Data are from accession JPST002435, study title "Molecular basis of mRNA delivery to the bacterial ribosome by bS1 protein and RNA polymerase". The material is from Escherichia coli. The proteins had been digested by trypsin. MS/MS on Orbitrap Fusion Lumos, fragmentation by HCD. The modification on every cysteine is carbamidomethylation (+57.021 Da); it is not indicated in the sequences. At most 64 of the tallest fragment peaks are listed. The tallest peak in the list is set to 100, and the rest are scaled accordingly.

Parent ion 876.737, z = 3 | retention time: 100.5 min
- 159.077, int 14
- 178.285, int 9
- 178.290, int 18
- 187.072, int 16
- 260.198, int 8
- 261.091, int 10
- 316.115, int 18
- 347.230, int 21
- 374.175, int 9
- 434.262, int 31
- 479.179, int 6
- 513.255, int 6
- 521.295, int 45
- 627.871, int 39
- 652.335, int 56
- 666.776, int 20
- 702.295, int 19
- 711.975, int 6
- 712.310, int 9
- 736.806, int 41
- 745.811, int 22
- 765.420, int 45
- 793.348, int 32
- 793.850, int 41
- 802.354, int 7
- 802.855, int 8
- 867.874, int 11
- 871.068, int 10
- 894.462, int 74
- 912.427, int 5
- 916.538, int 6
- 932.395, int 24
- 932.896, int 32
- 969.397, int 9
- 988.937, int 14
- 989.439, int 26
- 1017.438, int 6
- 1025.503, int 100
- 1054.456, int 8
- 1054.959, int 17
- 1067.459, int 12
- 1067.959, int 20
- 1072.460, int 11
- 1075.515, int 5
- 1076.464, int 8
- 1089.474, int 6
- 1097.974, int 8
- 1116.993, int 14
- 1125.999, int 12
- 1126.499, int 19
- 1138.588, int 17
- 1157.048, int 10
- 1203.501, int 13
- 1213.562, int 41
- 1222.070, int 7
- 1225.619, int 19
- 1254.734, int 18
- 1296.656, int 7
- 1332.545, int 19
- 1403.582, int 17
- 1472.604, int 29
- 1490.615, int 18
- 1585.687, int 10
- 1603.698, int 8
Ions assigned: 260.20 = y2 | 347.23 = y3 | 434.26 = y4 | 521.30 = y5 | 652.34 = y6 | 765.42 = y7 | 894.46 = y8 | 1025.50 = y9 | 513.26 = y9++ | 1138.59 = y10 | 1225.62 = y11 | 1296.66 = y12 | 1075.52 = y19++ | 1157.05 = y20++ | 187.07 = b2 | 316.12 = b3 | 479.18 = b4 | 1072.46 = b9 | 1203.50 = b10 | 1332.55 = b11 | 666.78 = b11++ | 1403.58 = b12 | 702.30 = b12++ | 1490.62 = b13 | 745.81 = b13++ | 1603.70 = b14 | 802.35 = b14++ | 867.87 = b15++ | 932.40 = b16++ | 988.94 = b17++ | 1054.46 = b18++ | 1097.97 = b19++ | 1472.60 = b13-H2O | 736.81 = b13-H2O++ | 1585.69 = b14-H2O | 793.35 = b14-H2O++ | 159.08 = a2 | 871.07 = prec-NH3+++ | 261.09 = EM internal | 374.18 = LME internal | 793.85 = b14-H2O++ 13C | 802.86 = b14++ 13C | 932.90 = b16++ 13C | 989.44 = b17++ 13C | 1054.96 = b18++ 13C
Interpretation: DAEYDLVHEMEASLMELMSSSLK (99%)
Formula: C111H178N26O41S3 | Cleavages seen: 16 of 22 | Protein match: Polyphosphate kinase (ppk, P0A7B2) | Location: 230-252 | Neutral mass: 2627.189 Da